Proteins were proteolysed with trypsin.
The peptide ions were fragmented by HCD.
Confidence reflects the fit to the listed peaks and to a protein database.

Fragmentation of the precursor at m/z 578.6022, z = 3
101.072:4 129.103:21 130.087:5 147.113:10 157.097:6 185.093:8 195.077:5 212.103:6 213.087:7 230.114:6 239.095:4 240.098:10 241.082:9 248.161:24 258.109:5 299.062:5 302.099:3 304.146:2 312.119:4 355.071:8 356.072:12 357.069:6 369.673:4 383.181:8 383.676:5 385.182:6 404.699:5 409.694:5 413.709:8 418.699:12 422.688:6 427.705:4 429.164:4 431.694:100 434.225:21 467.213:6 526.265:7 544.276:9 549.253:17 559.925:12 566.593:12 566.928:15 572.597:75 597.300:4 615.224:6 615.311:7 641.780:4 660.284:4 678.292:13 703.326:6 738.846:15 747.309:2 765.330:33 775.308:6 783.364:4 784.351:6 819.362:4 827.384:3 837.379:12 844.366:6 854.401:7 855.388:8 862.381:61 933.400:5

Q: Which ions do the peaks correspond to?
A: {"a1": 101.072, "y1-H2O": 129.103, "y1-NH3": 130.087, "y1": 147.113, "int(PS-CO)": 157.097, "int(PS)": 185.093, "a2": 230.114, "b2-H2O": 240.098, "b2-NH3": 241.082, "y2": 248.161, "b2": 258.109, "int(EN[Deamidated]G)": 302.099, "b3-NH3": 312.119, "y8-H2O++": 422.688, "b9-H2O++": 427.705, "int(PSEN[Deamidated])": 429.164, "y8++": 431.694, "y4": 434.225, "y9++": 467.213, "y5": 549.253, "parent-H2O+++": 572.597, "int(PSEN[Deamidated]GE)": 615.224, "b13-H2O++": 641.780, "y6-H2O": 660.284, "y6": 678.292, "y14++": 703.326, "y15++": 738.846, "y7": 765.330, "b8-H2O": 783.364, "b8-NH3": 784.351, "y8-H2O": 844.366, "b9-H2O": 854.401, "b9-NH3": 855.388, "y8": 862.381}

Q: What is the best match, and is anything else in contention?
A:
  QEAGKEGTAPSEN[Deamidated]GETK, probability 99%

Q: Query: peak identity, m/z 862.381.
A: The ion y8 gives the peak at m/z 862.381; it corresponds to the last 8 residues (PSENGETK), charge 1+.

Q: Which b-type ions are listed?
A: b2.

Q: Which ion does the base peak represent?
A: The peak at m/z 431.694 is y8++: the last 8 residues (PSENGETK), charge 2+.

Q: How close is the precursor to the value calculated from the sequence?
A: Compared with the calculated m/z (578.5990), the error amounts to +5.5 ppm.